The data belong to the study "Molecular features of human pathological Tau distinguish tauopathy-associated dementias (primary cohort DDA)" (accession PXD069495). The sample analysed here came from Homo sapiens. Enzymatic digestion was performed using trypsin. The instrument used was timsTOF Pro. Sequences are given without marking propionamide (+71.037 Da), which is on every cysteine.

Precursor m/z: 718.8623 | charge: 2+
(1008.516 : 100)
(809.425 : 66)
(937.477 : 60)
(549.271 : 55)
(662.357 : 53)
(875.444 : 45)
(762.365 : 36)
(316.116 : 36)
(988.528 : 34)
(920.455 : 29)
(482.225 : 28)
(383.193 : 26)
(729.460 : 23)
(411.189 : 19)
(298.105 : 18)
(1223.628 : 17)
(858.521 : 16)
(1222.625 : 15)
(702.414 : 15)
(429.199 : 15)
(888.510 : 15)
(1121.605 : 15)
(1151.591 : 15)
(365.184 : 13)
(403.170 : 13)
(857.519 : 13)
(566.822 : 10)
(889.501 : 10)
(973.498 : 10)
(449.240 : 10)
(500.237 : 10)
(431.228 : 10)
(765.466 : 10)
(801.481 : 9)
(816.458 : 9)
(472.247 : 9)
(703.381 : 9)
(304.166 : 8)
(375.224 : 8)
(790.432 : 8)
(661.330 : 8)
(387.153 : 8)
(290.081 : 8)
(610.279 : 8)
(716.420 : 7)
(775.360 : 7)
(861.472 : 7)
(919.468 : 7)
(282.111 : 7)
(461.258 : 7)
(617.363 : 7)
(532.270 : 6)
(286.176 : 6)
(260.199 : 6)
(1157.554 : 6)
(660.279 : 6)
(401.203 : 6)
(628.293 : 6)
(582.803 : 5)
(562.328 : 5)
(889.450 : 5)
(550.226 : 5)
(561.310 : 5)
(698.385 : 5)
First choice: EGEIAQFLCDIK (prob. 0.99)
Calculated monoisotopic mass: 1435.7017 Da
Error: +5.8 ppm
Cleavages seen: 8 of 11
Residues whose order the peaks leave open: E1-E3, I11-K12
Fragment ions: 1008.516 (y8+), 809.425 (y6+), 937.477 (y7+), 549.271 (y4+), 662.357 (y5+), 316.116 (b3+), 920.455 (y7-NH3+), 482.225 (b5-H2O+), 411.189 (b4-H2O+), 298.105 (b3-H2O+), 429.199 (b4+), 1121.605 (y9+), 500.237 (b5+), 375.224 (y3+), 290.081 (CD internal), 610.279 (b6-H2O+), 775.360 (b7+), 919.468 (y7-H2O+), 260.199 (y2+), 401.203 (a4+), 628.293 (b6+), 561.310 (y9++)
Probable second peptide in the scan: TLAYIITELDER [z=2] - 286.176 (b3+), 449.240 (b4+), 532.270 (y4+), 562.328 (b5+), 762.365 (y6+), 875.444 (y7+), 988.528 (y8+), 1151.591 (y9+)